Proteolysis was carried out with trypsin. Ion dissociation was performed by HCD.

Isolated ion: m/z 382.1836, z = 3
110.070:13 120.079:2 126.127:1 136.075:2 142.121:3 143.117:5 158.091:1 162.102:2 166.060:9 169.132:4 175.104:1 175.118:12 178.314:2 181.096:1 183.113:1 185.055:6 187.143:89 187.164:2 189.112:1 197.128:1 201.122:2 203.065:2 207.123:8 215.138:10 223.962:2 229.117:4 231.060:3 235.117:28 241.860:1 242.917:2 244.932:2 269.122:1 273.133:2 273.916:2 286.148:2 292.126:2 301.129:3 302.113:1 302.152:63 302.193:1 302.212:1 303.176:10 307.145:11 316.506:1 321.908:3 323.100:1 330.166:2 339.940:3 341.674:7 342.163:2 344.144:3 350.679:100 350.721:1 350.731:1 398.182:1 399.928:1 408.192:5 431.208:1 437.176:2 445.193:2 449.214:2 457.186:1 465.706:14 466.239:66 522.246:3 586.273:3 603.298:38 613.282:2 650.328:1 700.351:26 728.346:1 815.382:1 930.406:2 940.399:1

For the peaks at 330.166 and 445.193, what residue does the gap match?
The spacing comes out at 115.027. That corresponds to aspartate (D), residue mass 115.027.

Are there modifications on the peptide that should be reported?
No.

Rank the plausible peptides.
TLDDPHYQR
Confidence: 99%

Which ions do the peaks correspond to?
Imm-H 110.07 | Imm-Y 136.08 | y1-NH3 158.09 | y1 175.12 | a2 187.14 | b2-H2O 197.13 | int. LD-CO 201.12 | int. DD-CO 203.07 | int. PH-CO 207.12 | b2 215.14 | int. LD 229.12 | int. DD 231.06 | int. PH 235.12 | int. HY-CO 273.13 | y2-NH3 286.15 | int. YQ 292.13 | int. HY 301.13 | y4^2+ 302.15 | y2 303.18 | b3 330.17 | y5-NH3^2+ 342.16 | int. LDD 344.14 | y5^2+ 350.68 | int. PHY 398.18 | y6^2+ 408.19 | b4 445.19 | y3-NH3 449.21 | y7^2+ 465.71 | y3 466.24 | y8^2+ 522.25 | y4-NH3 586.27 | y4 603.30 | y5 700.35 | y6 815.38 | y7 930.41

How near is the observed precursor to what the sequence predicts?
Compared with the calculated m/z (382.1842), the error amounts to -1.7 ppm.

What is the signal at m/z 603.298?
The m/z 603.298 peak is y4, meaning the last 4 residues (HYQR), charge 1+.

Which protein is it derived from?
Peptide transporter MTD1 (FGENESH: predicted gene_10.32, A0A0K3CI67, Rhodotorula toruloides), residues 450 to 458; the same sequence is also encoded elsewhere (other genes: 1).